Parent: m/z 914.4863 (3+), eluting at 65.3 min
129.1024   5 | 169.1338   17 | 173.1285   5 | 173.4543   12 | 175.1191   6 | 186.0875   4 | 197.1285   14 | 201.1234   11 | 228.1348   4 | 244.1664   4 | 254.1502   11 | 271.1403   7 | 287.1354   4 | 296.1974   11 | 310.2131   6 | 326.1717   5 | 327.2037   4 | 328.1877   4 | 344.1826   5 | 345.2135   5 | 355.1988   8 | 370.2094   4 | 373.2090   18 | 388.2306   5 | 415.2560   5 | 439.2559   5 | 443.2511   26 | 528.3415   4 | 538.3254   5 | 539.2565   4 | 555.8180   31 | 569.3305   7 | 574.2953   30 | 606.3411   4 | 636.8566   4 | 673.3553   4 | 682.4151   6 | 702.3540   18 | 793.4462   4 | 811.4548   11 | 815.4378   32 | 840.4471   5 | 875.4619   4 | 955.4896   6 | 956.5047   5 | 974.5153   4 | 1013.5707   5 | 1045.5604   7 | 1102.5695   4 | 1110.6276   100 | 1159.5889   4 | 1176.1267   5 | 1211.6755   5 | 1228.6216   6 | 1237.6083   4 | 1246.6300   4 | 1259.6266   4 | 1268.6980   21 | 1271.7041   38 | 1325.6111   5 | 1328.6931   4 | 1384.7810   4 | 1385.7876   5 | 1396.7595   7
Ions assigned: 175.12 = y_1; 388.23 = y_3; 574.30 = y_5; 702.35 = y_6; 815.44 = y_7; 1013.57 = y_9; 1110.63 = y_10; 555.82 = y_10^2+; 1211.68 = y_11; 606.34 = y_11^2+; 1268.70 = y_12; 1396.76 = y_13; 201.12 = b_2; 373.21 = b_4; 569.33 = b_6; 682.42 = b_7; 811.45 = b_8; 974.52 = b_9; 1045.56 = b_10; 1102.57 = b_11; 1246.63 = b_13; 840.45 = y_17-NH3^2+; 875.46 = y_18-H2O^2+; 1176.13 = y_23-H2O^2+; 254.15 = b_3-H2O; 355.20 = b_4-H2O; 793.45 = b_8-H2O; 956.50 = b_9-H2O; 1228.62 = b_13-H2O; 173.13 = a_2; 244.17 = a_3; 345.21 = a_4; 169.13 = int PV-CO; 186.09 = int QG; 197.13 = int PV; 228.13 = int VQ; 287.14 = int QGT; 296.20 = int PVV; 310.21 = int PVL; 439.26 = int PVLE; 673.36 = int PVLEYA
Best match: VTATPVLEYAGGSVQGTPVVLQGENVR
Chance of being right: 99%
Close rivals: none close
Chemical formula: C120H197N33O40
Mass error: -0.9 ppm
Intensity explained: 74%
Bond coverage: 19 of 26
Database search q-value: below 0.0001
Precursor neutral mass: 2740.437 Da
Residues the ladder does not order: V1-T2, A3-T4, P5-V6, G12-S13, G23-E24, N25-V26
Apparently also in the isolation window: ITEVIPVDLAIEQMKK/2 at m/z 914.02, with 344.18 = b_3; 443.25 = b_4; 1271.70 = y_11; 1384.78 = y_12

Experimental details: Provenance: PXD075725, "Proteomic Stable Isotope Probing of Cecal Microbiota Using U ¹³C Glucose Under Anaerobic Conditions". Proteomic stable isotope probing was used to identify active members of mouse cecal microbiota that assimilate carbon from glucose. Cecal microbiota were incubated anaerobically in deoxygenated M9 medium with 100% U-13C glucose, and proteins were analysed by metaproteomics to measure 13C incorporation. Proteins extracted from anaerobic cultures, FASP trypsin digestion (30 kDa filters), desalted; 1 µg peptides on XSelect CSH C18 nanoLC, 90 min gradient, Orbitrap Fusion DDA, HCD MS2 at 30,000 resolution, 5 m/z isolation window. Conditions of this sample: organism: mouse cecal microbiota; treatment: 100% U-13C glucose labelling; medium: deoxygenated M9 medium with 0.3 g/L sodium thioglycolate; setting: anaerobic incubation. The protein sample was treated with trypsin for digestion. Fragmentation: HCD; instrument: Orbitrap Fusion Lumos.